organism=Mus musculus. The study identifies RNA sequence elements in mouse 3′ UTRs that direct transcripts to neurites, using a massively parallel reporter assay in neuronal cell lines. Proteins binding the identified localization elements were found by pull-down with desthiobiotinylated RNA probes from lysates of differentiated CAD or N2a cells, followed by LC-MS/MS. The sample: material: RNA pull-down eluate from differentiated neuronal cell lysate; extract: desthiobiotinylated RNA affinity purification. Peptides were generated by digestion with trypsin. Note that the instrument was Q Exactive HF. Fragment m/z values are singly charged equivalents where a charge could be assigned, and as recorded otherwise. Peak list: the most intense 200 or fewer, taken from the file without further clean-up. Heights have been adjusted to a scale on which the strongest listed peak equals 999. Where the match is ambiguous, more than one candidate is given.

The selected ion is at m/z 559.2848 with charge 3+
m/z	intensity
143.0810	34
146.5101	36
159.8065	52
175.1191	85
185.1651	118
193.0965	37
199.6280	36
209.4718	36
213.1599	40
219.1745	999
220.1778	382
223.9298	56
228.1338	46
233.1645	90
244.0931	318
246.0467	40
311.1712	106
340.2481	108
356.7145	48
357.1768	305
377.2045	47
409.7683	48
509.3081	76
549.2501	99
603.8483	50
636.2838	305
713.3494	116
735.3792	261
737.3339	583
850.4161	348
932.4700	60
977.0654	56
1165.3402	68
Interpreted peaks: 377.2045 y3 +TEK | 549.2501 y5 +GD | 636.2838 y6 +S | 737.3339 y7 +T | 850.4161 y8 +L | 244.0931 b2 +EN | 357.1768 b3 +I | 713.3494 b6 +INE | 228.1338 NI internal
Call: ENIINELLTSGDTEK - 99%
Mods: none; Monoisotopic mass: 1674.8312 Da; Error: +0.8 ppm; Backbone bonds with an ion: 8 of 14; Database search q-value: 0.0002